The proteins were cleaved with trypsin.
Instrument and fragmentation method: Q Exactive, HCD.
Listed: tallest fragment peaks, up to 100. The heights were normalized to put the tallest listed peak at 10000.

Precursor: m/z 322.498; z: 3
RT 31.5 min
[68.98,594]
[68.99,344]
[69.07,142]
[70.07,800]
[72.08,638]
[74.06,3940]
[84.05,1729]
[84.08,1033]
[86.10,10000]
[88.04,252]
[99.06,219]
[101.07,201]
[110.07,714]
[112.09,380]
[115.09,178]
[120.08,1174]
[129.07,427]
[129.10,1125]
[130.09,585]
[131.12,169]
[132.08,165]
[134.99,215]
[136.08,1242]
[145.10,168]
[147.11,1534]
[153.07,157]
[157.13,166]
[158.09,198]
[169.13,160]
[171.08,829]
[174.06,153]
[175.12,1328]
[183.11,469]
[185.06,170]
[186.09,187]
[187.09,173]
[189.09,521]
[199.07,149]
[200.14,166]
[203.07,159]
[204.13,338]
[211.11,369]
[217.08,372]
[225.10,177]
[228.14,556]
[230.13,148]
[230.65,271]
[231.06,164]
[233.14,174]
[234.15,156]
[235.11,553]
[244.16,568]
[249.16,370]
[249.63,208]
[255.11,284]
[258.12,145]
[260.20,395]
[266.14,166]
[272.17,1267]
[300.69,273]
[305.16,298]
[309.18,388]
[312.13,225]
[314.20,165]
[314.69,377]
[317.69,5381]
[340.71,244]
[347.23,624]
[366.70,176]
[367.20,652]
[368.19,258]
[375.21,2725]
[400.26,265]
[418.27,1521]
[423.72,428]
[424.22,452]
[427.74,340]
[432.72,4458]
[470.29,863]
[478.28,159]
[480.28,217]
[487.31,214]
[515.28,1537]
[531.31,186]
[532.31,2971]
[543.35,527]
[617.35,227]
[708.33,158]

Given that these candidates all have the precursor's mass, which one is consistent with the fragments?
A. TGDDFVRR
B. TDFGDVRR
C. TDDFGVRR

Option C. Totals of matched b and y ions: 2 for A, 4 for B and 7 for C.

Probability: 0.99
Annotated peaks:
V immonium 72.08
a1 74.06
D immonium 88.04
R-NH3 immonium 112.09
F immonium 120.08
y1-NH3 158.09
y1 175.12
a2 189.09
b2-H2O 199.07
b2 217.08
y4(2+) 244.16
y5-NH3(2+) 309.18
y2-NH3 314.20
y5(2+) 317.69
y6-NH3(2+) 366.70
y6(2+) 375.21
y7-H2O(2+) 423.72
y7-H2O(2+) M+1 424.22
y7(2+) 432.72
y4-NH3 470.29
y4 487.31
y5-NH3 617.35